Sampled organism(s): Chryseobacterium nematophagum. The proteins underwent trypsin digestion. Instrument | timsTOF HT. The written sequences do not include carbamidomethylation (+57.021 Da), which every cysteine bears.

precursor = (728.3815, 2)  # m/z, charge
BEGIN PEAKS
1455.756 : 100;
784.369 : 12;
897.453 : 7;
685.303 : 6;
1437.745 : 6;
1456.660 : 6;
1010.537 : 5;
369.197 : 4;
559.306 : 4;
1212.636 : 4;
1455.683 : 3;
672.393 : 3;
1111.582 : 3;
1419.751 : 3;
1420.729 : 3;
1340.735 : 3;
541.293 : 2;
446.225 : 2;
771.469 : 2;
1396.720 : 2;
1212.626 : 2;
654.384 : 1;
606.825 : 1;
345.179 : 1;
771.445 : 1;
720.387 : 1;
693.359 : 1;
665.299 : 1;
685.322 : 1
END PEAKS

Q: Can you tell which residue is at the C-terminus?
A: Arginine [R].

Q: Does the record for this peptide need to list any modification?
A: No, none to report.

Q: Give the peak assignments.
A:
| m/z | ion |
|---|---|
| 345.179 | b3 |
| 369.197 | y3 |
| 446.225 | b4 |
| 541.293 | b5-H2O |
| 559.306 | b5 |
| 606.825 | y11++ |
| 654.384 | b6-H2O |
| 672.393 | b6 |
| 685.303 | y6 |
| 771.469 | b7 |
| 784.369 | y7 |
| 897.453 | y8 |
| 1010.537 | y9 |
| 1111.582 | y10 |
| 1212.636 | y11 |
| 1340.735 | y12 |
| 1455.756 | prec |

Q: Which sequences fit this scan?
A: DKTTLIVSNDHGR
ID confidence: firm

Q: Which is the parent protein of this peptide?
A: Sulfatase (D1632_07005, A0A3M7LBF3), residues 235 to 247 (shared; other genes: 1).

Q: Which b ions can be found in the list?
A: b3, b4, b5, b6 and b7.

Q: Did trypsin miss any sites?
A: Missed cleavages: 1; C-terminal to K2.